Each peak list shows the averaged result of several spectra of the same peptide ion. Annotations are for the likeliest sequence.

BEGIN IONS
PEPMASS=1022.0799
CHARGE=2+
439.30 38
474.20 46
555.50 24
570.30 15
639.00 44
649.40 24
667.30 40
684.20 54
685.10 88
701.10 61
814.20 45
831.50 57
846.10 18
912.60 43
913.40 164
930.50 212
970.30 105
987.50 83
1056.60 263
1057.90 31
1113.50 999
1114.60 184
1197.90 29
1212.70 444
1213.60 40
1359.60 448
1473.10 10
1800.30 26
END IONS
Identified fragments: y10 = 1056.60, y11 = 1113.50, y12 = 1212.70, y13 = 1359.60, b6 = 684.20, b7 = 831.50, b8 = 930.50, b9 = 987.50, b11 = 1197.90, b4-H2O = 439.30, b6-NH3 = 667.30, b7-NH3 = 814.20, b8-H2O = 912.60, b8-NH3 = 913.40, b9-NH3 = 970.30, y11 isotope = 1114.60, y12 isotope = 1213.60
Candidate: LDIDNLFVGPLAIFTLGPK (confidence 90%)
Molecular formula: C98H155N21O26; Bonds covered: 5 of 18; Organism: Schizosaccharomyces pombe

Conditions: Sample: Schizosaccharomyces pombe. MS/MS fragmentation: CID. MS2 resolution: low (0.5 m/z tolerance).